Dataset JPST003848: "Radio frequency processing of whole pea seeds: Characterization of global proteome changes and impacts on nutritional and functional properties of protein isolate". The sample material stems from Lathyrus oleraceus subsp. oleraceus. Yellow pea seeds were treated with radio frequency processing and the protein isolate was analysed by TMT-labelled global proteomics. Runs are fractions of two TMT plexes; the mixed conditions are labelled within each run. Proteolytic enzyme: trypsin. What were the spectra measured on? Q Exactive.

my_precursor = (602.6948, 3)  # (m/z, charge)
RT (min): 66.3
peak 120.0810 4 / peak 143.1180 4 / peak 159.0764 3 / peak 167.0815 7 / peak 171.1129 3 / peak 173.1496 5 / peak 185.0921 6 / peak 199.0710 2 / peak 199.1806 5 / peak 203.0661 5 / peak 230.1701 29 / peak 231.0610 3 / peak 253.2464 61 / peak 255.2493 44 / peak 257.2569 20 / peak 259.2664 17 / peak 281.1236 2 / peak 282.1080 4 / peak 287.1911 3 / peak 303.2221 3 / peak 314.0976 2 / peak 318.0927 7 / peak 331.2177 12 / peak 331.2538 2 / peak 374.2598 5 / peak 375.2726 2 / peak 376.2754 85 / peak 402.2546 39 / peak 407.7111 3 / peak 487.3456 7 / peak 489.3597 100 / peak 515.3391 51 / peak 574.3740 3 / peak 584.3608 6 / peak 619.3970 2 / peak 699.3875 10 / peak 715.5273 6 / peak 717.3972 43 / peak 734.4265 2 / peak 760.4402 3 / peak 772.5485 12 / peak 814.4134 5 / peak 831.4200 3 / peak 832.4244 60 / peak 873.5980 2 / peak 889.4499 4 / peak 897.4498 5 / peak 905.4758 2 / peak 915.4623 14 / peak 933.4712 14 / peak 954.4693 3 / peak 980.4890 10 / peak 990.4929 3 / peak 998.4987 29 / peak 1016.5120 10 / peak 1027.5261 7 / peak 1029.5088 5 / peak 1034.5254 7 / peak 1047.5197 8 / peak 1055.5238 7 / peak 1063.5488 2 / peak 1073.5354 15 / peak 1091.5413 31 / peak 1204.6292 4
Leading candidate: [TMT6plex]-TALSDDTTGLLLK[TMT6plex] (prob. 0.99)
Elemental formula: C74[13C]8H142N16[15N]2O26; Error: +4.1 ppm; Cleavages seen: 11 of 12; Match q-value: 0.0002; From protein: Uncharacterized protein (KIW84_020075, A0A9D4Y415); Protein positions: 39-51; Neutral mass: 1805.063 Da; Residues the ladder does not order: S4-D5
What each peak is:
489.3597	y(2)
376.2754	y(1)
832.4244	b(6)
515.3391	b(3)
717.3972	b(5)
402.2546	b(2)
1091.5413	b(9)
230.1701	intact tag
1073.5354	b(9)-H2O
915.4623	b(7)-H2O
933.4712	b(7)
331.2177	b(1)
772.5485	y(5)
1016.5120	b(8)-H2O
699.3875	b(5)-H2O
487.3456	a(3)
1034.5254	b(8)
318.0927	int SDD
715.5273	y(4)
584.3608	b(4)-H2O
814.4134	b(6)-H2O
203.0661	int SD
374.2598	a(2)
1204.6292	b(10)
143.1180	int GL-CO
231.0610	int DD
159.0764	int TG
171.1129	int GL
303.2221	a(1)
905.4758	a(7)
873.5980	y(6)
1063.5488	a(9)